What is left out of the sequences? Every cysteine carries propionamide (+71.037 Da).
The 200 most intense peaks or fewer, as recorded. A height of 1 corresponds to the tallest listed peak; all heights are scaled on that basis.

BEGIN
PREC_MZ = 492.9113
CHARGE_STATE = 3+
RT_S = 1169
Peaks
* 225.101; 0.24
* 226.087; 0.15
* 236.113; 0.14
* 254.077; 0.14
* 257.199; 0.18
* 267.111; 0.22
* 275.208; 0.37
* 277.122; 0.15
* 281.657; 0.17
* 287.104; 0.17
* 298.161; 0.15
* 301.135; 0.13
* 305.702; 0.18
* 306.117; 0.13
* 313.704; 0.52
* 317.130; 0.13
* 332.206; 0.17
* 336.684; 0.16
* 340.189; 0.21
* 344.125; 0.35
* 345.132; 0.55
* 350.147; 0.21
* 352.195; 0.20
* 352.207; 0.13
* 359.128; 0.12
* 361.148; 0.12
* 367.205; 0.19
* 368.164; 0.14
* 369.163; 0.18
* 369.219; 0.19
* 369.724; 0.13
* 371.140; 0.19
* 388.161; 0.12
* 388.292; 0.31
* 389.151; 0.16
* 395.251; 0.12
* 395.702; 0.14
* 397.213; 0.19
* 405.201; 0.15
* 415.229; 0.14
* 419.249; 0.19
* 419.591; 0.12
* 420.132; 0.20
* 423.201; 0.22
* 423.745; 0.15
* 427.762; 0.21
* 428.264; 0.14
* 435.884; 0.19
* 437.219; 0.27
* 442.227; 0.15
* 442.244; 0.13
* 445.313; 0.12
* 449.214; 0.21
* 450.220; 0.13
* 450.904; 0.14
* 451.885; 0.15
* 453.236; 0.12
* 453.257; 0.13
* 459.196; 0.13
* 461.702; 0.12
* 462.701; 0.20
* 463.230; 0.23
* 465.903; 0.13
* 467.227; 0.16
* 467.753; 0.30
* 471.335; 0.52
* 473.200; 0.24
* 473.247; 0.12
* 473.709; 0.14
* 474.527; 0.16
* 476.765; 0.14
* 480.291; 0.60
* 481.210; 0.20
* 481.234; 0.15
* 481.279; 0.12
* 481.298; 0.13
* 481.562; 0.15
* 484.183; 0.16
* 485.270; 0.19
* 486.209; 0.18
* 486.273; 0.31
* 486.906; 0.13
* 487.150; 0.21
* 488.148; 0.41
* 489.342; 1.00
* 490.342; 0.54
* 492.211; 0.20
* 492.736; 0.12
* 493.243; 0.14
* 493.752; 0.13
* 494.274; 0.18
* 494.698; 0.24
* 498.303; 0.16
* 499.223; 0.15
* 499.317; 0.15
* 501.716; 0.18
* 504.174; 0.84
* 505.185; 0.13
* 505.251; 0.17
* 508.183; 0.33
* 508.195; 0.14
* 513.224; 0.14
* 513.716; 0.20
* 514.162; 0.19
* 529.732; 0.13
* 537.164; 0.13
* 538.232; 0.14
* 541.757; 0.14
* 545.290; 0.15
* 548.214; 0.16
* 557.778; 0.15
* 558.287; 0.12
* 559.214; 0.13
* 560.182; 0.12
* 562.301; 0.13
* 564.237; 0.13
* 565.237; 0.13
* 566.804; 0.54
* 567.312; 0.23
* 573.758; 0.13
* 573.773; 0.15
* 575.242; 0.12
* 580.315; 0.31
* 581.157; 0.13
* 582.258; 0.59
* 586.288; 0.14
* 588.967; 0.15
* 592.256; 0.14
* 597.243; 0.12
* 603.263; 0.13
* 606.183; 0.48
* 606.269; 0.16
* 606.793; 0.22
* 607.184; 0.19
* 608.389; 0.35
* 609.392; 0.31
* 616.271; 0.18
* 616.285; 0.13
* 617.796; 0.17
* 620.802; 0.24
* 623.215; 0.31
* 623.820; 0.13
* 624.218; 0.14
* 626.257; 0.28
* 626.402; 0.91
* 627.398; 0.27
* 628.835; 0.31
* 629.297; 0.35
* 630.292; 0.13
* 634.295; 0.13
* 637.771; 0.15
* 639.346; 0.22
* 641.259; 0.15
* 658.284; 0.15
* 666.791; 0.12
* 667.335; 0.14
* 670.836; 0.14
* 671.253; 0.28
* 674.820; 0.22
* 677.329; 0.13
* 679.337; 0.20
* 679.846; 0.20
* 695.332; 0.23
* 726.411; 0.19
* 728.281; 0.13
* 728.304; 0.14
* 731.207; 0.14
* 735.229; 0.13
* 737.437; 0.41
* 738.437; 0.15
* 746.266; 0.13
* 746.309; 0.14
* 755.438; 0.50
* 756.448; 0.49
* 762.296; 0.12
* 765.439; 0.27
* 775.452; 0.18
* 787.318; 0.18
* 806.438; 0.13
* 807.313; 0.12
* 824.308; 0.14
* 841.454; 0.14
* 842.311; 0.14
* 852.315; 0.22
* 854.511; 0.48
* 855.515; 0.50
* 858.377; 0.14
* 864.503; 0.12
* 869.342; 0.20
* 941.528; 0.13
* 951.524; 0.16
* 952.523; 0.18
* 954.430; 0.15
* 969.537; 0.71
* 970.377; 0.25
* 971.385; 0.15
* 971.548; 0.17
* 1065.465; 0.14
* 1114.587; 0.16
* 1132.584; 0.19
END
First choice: M(+15.99)T(-18.01)NYDVEHTIKK 85%
Elemental formula: C64H101N17O21S | Calculated monoisotopic mass: 1475.7079 Da | Intensity explained: 33% | Source protein: Annexin A6 (ANXA6, P08133) | Location: 569-580 | Taxon: Homo sapiens | Precursor neutral mass: 1475.712 Da
Explained peaks: 489.342 y4, 626.402 y5, 969.537 y8, 480.291 int(HTIK), 490.342 y4 iso1, 566.804 y9++, 313.704 y5++, 471.335 y4-H2O, 855.515 y7 iso1, 755.438 y6, 854.511 y7, 606.183 b5-NH3, 737.437 y6-H2O, 275.208 y2, 608.389 y5-H2O, 508.183 b4, 623.215 b5, 388.292 y3, 970.377 b8-H2O, 494.698 b8++, 427.762 y7++, 492.211 int(NYDV), 607.184 b5-NH3 iso1, 1132.584 y9, 419.249 y7-NH3++, 369.219 y6-H2O++, 485.270 y8++, 952.523 y8-NH3, 257.199 y2-H2O, 467.227 int(VEHT), 951.524 y8-H2O, 1114.587 y9-H2O, 658.284 b6-CH4SO, 971.385 b8-H2O iso1, 738.437 y6-H2O iso1, 476.765 y8-NH3++, 624.218 b5 iso1, 428.264 y7++ iso1, 369.724 y6-H2O++ iso1, 317.130 a3, 486.906 precursor-H2O+++, 559.214 b5-CH4SO, 623.820 y10++, 558.287 y9-NH3++, 361.148 int(T(-18.01)NY)

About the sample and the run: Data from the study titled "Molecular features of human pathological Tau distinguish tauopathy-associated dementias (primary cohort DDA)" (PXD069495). Species: Homo sapiens. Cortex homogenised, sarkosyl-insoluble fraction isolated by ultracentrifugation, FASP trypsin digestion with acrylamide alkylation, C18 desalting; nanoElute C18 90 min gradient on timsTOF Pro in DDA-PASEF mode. Sample conditions: material: cerebral cortex; clinical group: Alzheimer disease; extract: sarkosyl-insoluble fraction. Enzyme: trypsin. Instrument of acquisition: timsTOF Pro.